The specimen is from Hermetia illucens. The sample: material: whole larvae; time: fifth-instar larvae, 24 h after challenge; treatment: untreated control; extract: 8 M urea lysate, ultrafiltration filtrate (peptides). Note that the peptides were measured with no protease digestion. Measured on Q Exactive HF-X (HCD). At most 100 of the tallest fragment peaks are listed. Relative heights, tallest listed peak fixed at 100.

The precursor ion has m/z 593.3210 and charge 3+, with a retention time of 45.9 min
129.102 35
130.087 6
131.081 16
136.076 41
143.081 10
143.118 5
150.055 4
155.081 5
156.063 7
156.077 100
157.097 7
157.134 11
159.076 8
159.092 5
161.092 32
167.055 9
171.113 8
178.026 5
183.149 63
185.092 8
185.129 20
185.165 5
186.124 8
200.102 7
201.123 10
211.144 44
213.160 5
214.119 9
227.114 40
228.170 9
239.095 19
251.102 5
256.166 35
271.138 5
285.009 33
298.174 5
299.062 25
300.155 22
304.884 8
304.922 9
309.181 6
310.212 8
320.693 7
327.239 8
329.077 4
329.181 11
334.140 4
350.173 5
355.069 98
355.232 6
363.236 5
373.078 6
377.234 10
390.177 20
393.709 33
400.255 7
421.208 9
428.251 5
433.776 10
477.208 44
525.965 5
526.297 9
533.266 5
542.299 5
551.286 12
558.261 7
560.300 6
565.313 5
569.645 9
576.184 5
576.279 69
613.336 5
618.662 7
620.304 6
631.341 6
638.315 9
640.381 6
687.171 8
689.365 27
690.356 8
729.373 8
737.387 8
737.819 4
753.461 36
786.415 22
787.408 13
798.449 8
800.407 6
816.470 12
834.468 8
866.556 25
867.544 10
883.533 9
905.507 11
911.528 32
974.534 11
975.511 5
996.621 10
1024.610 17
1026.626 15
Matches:
- AAIVKTSYASPIVSYAH, probability 99%
Theoretical neutral mass: 1776.9410 Da; Matched intensity: 37%; Bond coverage: 13 of 16; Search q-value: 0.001; Protein: Cuticle protein (HERILL_LOCUS7061, A0A7R8YVU3); Neutral mass: 1776.941 Da
Fragment annotation: 156.077 [y1]; 576.279 [y5]; 477.208 [y4]; 136.076 [Y immonium]; 227.114 [y2]; 256.166 [b3]; 393.709 [y7 2+]; 689.365 [y6]; 786.415 [y7]; 390.177 [y3]; 816.470 [b8-H2O]; 974.534 [b10-H2O]; 905.507 [b9]; 143.081 [b2]; 421.208 [internal VSYA]; 228.170 [a3]; 569.645 [y16 3+]; 310.212 [internal PIV]; 327.239 [a4]; 834.468 [b8]; 558.261 [y5-H2O]; 355.232 [b4]; 631.341 [internal PIVSYA]; 350.173 [internal VSY]; 975.511 [b10-NH3]; 298.174 [internal SPI]